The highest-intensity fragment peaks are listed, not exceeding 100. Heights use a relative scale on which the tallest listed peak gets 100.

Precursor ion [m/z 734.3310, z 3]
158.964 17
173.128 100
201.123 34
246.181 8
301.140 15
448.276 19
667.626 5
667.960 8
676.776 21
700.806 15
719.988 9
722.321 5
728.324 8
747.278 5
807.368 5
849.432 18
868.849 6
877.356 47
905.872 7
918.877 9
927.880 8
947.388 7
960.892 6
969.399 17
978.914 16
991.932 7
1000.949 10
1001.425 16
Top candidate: SIEEENVPTTVDSGAADTTVK with a calcium ion in place of two protons (+37.947 Da); the site is not settled
Assignment confidence: weak, 40%
Competing matches: something else - weak, 60%
Identified fragments: y2 = 246.181 | y4 = 448.276 | y9 = 849.432 | y16++ = 807.368 | y19+++ = 667.626 | b2 = 201.123 | y19-H2O++ = 991.932 | a2 = 173.128 | parent-H2O+++ = 728.324 | y19+++ iso1 = 667.960

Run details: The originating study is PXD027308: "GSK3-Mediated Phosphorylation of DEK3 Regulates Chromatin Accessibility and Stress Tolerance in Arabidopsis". Material from Arabidopsis thaliana was analysed. Sample details: material: seedling nuclei; time: 10 days old; genotype: DEK3 T313A-GFP (phospho-null); treatment: GFP immunoprecipitation; extract: anti-GFP pull-down of cross-linked nuclear extract. Proteins were proteolysed with trypsin. Run on Q Exactive, fragmented with HCD.